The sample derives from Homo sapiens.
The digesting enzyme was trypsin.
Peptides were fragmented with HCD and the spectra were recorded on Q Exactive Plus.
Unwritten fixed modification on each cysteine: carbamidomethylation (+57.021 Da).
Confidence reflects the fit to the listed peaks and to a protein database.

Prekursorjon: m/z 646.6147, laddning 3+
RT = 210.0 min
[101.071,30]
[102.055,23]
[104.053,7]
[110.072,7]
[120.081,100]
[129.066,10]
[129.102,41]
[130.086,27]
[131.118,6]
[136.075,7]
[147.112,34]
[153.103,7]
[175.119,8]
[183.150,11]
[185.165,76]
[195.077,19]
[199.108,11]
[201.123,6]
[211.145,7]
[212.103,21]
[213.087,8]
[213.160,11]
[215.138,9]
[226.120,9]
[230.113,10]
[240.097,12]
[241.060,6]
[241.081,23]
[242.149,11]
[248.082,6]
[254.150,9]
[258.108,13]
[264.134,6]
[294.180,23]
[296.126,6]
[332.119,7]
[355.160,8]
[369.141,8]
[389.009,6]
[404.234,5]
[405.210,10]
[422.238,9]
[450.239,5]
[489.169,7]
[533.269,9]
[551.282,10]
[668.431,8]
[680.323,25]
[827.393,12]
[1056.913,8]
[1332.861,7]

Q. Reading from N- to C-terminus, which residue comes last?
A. K, lysine.

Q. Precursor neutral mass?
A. By the relation M = (m/z − 1.00728) × 3, M is 1936.822 Da.

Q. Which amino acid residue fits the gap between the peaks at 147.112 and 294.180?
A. gap=147.068; residue=phenylalanine (F); residue mass=147.068

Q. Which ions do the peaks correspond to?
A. 147.11 (y1 +K), 294.18 (y2 +F), 422.24 (y3 +Q), 551.28 (y4 +E), 680.32 (y5 +E), 827.39 (y6 +F), 213.16 (b2 +VL), 129.10 (y1-H2O), 130.09 (y1-NH3), 405.21 (y3-NH3), 533.27 (y4-H2O), 185.17 (a2), 230.11 (int QE-CO), 240.10 (int QE-H2O), 242.15 (int LQ), 258.11 (int QE), 101.07 (imm. Q), 102.06 (imm. E), 104.05 (imm. M), 120.08 (imm. F)

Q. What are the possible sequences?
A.
* VLQELDMS[Phospho]DFEEQFK, 0.99

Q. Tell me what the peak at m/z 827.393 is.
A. m/z 827.393 is identified as y6, representing the last 6 residues (FEEQFK), charge 1+.

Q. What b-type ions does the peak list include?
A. b2.

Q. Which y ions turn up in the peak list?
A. y1, y2, y3, y4, y5 and y6.